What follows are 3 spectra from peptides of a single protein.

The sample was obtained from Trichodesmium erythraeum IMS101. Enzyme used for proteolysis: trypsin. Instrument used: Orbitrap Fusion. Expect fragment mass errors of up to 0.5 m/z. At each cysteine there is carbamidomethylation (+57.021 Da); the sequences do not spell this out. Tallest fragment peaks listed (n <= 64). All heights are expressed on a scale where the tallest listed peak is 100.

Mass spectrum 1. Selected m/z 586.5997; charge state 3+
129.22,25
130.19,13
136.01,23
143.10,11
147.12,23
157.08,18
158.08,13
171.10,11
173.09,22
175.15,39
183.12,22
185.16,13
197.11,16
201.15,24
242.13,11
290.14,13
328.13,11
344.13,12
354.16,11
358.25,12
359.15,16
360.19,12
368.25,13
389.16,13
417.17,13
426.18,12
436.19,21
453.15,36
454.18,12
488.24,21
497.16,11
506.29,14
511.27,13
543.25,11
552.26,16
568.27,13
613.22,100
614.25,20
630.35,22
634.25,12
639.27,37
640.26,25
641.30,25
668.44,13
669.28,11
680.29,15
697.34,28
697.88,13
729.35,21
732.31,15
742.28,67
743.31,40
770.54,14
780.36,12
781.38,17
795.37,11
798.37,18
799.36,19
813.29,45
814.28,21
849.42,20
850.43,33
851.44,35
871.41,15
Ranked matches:
1) KLYYETFAECYDR: 99%
Assigned peaks: y1+ 175.15; y2+ 290.14; y3+ 453.15; y4+ 613.22; y5+ 742.28; y6+ 813.29; b2+ 242.13; b4+ 568.27; b5+ 697.34; b6+ 798.37; y1-H2O+ 157.08; y3-NH3+ 436.19; b5-NH3+ 680.29; b6-H2O+ 780.36; immonium Y 136.01; y3+ iso1 454.18; y4+ iso1 614.25; y5+ iso1 743.31; y6+ iso1 814.28

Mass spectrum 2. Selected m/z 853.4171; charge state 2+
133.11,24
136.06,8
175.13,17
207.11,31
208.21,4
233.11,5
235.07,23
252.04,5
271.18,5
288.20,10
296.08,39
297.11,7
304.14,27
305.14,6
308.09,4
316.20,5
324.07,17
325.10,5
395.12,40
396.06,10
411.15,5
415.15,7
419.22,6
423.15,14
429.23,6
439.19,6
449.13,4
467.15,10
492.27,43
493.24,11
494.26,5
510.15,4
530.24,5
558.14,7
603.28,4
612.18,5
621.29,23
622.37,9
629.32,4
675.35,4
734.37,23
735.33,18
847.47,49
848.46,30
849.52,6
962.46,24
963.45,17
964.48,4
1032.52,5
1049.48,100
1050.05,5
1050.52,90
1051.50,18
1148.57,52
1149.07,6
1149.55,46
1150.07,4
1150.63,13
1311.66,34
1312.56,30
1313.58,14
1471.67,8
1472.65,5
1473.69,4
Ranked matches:
1) SFCYVSDLIEGFIR: 99%
Assigned peaks: y1+ 175.13; y2+ 288.20; y4+ 492.27; y5+ 621.29; y6+ 734.37; y7+ 847.47; y8+ 962.46; y9+ 1049.48; y10+ 1148.57; y11+ 1311.66; y12+ 1471.67; b2+ 235.07; b3+ 395.12; b4+ 558.14; y2-NH3+ 271.18; y5-H2O+ 603.28; y9-NH3+ 1032.52; a2+ 207.11; a4+ 530.24; a5+ 629.32; immonium Y 136.06; b3+ iso1 396.06; y4+ iso1 493.24; y5+ iso1 622.37; y7+ iso1 848.46; y8+ iso1 963.45; y11+ iso1 1312.56; y12+ iso1 1472.65

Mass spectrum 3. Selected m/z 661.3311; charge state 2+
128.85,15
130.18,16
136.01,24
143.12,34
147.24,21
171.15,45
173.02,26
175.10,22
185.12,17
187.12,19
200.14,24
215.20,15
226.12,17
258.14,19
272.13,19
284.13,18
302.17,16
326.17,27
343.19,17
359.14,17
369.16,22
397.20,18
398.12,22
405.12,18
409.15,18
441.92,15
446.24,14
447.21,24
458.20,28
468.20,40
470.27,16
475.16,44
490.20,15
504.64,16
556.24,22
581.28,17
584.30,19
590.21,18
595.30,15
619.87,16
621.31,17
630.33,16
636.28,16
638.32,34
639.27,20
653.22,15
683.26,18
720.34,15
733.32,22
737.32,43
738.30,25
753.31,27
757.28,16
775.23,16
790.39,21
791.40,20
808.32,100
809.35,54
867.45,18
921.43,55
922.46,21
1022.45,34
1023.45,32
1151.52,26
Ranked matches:
1) VAETLAFDYHR: 99%
Assigned peaks: y1+ 175.10; y3+ 475.16; y4+ 590.21; y5+ 737.32; y5++ 369.16; y6+ 808.32; y7+ 921.43; y8+ 1022.45; y9+ 1151.52; b2+ 171.15; y3-NH3+ 458.20; y6-H2O+ 790.39; a2+ 143.12; a3+ 272.13; immonium Y 136.01; y5+ iso1 738.30; y6+ iso1 809.35; y7+ iso1 922.46

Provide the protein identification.
UDP-glucuronate decarboxylase (Tery_2478, Q111Y7).

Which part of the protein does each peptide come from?
VAETLAFDYHR (485-495), KLYYETFAECYDR (523-535), SFCYVSDLIEGFIR (976-989).

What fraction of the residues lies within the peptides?
Of 1080 residues, they cover 38 (4%).